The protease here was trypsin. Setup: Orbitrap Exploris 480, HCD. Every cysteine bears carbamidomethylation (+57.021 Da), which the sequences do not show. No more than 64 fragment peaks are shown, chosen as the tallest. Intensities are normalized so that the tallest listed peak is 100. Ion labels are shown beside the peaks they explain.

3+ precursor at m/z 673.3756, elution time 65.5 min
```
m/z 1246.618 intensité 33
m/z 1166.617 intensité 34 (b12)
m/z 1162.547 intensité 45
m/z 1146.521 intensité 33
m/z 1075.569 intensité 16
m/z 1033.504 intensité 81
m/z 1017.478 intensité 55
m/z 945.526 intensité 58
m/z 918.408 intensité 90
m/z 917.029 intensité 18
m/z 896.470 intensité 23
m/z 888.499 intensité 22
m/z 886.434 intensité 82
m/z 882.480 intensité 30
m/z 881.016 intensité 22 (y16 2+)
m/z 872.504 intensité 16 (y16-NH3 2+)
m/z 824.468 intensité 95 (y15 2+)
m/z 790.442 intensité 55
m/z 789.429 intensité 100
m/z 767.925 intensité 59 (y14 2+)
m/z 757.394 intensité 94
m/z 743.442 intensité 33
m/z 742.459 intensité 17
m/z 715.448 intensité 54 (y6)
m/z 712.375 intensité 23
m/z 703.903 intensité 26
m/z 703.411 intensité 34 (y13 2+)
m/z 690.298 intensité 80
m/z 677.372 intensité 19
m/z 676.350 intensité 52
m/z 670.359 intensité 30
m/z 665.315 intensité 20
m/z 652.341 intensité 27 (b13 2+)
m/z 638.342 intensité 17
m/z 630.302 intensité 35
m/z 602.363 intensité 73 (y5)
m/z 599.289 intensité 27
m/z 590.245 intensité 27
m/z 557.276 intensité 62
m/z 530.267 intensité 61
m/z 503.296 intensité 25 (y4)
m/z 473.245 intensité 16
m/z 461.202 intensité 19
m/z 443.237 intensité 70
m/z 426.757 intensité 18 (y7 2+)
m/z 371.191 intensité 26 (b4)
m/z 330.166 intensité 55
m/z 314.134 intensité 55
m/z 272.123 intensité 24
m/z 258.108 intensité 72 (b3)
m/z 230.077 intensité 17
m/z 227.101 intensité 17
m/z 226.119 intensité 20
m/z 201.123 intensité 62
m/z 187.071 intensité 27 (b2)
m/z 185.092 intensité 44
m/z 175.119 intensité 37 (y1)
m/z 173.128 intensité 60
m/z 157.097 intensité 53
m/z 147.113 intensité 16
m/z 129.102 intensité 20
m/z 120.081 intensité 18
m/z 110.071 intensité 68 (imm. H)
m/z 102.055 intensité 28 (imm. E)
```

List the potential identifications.
ADALLEGRPAATHIVTVQR - 99%
Likely interfering peptide: SPEFESLNPNGR (2+), giving b2 185.092, b3 314.134, y4 443.237, b4 461.202, y5 557.276, b5 590.245, y6 670.359, y7 757.394, y8 886.434, y9 1033.504, y10 1162.547